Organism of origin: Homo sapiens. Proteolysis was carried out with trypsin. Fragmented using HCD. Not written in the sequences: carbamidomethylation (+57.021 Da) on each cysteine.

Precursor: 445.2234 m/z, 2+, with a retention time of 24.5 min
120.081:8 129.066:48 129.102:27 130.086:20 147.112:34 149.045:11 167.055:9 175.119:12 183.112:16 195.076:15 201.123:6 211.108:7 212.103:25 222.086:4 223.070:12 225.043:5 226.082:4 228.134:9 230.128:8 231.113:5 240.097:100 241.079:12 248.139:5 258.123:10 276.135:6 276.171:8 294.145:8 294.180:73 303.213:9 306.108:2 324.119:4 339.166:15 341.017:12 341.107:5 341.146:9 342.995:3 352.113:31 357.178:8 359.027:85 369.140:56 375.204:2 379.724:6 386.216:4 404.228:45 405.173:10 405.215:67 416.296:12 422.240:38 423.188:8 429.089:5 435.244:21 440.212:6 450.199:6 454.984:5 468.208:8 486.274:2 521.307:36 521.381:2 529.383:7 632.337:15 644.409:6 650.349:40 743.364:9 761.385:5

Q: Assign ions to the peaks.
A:
147.11 y1
294.18 y2
422.24 y3
521.31 y4
650.35 y5
240.10 b2
369.14 b3
468.21 b4
129.10 y1-H2O
130.09 y1-NH3
276.17 y2-H2O
404.23 y3-H2O
405.22 y3-NH3
632.34 y5-H2O
761.39 y6-NH3
222.09 b2-H2O
223.07 b2-NH3
352.11 b3-NH3
450.20 b4-H2O
212.10 a2
341.15 a3
440.21 a4
228.13 internal VQ
248.14 internal QF-CO
276.14 internal QF
339.17 internal QEV-H2O
357.18 internal QEV
375.20 internal VQF
120.08 F immonium

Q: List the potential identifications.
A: {"[-17.0265]-QQEVQFK": 0.99}

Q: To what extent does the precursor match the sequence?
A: theoretical_mz=445.2243; error=-2.1 ppm.

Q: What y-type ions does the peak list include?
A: y1, y2, y3, y4 and y5.

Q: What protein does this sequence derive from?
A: Calcium-binding and coiled-coil domain-containing protein 2 (CALCOCO2, Q13137), residues 88 to 94.